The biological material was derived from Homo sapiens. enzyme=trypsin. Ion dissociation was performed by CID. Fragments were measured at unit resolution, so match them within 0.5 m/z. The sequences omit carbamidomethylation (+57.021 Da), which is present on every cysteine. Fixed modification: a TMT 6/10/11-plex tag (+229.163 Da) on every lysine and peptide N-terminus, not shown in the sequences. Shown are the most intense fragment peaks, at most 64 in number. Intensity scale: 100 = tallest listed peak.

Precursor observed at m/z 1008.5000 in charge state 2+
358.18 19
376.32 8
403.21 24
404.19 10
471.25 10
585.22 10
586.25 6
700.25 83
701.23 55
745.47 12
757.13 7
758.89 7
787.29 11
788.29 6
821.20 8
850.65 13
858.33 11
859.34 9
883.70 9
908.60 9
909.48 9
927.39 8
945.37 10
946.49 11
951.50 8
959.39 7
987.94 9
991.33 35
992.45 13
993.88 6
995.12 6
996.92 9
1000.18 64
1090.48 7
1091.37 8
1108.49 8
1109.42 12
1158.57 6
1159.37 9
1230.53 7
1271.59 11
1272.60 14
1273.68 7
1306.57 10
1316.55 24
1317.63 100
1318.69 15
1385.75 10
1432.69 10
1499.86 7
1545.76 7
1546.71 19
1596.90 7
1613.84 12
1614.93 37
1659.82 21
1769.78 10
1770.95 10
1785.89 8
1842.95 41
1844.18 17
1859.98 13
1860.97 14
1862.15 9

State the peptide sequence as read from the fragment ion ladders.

At charge 2+, a precursor m/z of 1008.5000 gives a neutral mass of 2014.985 Da.

Start at 19.018 (water plus a proton) and follow the y series from the C-terminus:
y 403.21: +384.19 = a gap that this step does not resolve
y 745.47: +342.26 = a gap, perhaps R + W
y 908.60: +163.13 = Y
y 1158.57: +249.97 = a gap, perhaps H + L/I, or S + Y
y 1316.55: +157.98 = a gap, perhaps A + S, or G + T
y 1545.76: +229.21 = a gap, perhaps D + N, or Q + T
What remains between the final y ion and the whole peptide (MH+)? 470.23 = a gap, perhaps L/I + Q, after taking off the terminal +229.16

Reading from the N-terminal end, the b series starts at a proton (1.007):
b1 358.18: +357.17 = Q with the terminal +229.16
b2 471.25: +113.07 = L/I
b3 585.22: +113.97 = N
b4 700.25: +115.03 = D
b5 787.29: +87.04 = S
b6 858.33: +71.04 = A
b7 945.37: +87.04 = S
b8 1108.49: +163.12 = Y
b9 1271.59: +163.10 = Y
b 1613.84: +342.25 = a gap, perhaps R + W
Remaining mass between the last b ion and MH+ - H2O: 384.14 = a gap that this step does not resolve

Reading, N- to C-terminus: QLNDSASYY[342.25][384.19] (unresolved stretches are given as masses). Mass does not tell L from I, so L stands for either.

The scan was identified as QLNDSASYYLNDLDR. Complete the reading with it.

342.25 Da is LND, whose residues add up to 342.154.
384.19 Da is LDR, whose residues add up to 384.212.
The whole peptide comes to 2014.980 Da, against 2014.985 measured.

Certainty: secure
Assignments: {"403.21": "y3", "745.47": "y6", "908.60": "y7", "1158.57": "y9", "1316.55": "y11", "1545.76": "y13", "358.18": "b1", "471.25": "b2", "585.22": "b3", "700.25": "b4", "787.29": "b5", "858.33": "b6", "945.37": "b7", "1108.49": "b8", "1271.59": "b9", "1613.84": "b12", "927.39": "b7-H2O", "1090.48": "b8-H2O", "1091.37": "b8-NH3", "1596.90": "b12-NH3", "788.29": "b5 iso1"}